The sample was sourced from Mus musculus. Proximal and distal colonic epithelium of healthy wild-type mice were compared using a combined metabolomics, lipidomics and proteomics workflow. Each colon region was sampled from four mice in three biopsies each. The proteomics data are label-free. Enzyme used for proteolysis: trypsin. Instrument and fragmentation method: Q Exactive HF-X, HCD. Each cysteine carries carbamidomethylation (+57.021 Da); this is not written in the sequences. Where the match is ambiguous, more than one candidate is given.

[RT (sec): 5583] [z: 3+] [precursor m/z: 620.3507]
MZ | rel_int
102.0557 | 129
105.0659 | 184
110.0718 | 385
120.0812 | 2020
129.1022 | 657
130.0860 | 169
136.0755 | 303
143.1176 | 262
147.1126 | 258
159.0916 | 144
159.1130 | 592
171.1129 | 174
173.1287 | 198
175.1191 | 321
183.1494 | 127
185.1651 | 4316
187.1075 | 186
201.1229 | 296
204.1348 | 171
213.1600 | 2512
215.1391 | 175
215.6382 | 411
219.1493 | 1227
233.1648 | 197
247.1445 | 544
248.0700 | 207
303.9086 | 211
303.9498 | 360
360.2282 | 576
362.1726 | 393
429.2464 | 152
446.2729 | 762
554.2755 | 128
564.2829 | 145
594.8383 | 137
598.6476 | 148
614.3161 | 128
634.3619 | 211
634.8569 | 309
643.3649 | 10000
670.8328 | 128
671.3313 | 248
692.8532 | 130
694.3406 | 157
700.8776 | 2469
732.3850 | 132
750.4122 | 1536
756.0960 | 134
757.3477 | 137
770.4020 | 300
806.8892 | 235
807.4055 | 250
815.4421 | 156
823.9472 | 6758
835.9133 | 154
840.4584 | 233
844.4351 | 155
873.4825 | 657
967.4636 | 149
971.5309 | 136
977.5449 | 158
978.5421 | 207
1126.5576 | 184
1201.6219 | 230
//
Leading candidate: IVFVDPSLTVRADITGR (very strong)
Modified residues: none; Monoisotopic mass: 1858.0312 Da; Matched intensity: 80%; Cleavages seen: 8 of 16; Organism: Mus musculus
Annotation:
175.1191 y1
446.2729 y4
594.8383 y11++
643.3649 y12++
700.8776 y13++
750.4122 y14++
823.9472 y15++
873.4825 y16++
213.1600 b2
360.2282 b3
429.2464 y4-NH3
971.5309 y9-NH3
634.3619 y12-H2O++
634.8569 y12-NH3++
185.1651 a2
173.1287 int. SL-CO
201.1229 int. SL
215.1391 int. LT
219.1493 int. VF-CO
247.1445 int. VF
362.1726 int. FVD
120.0812 imm. F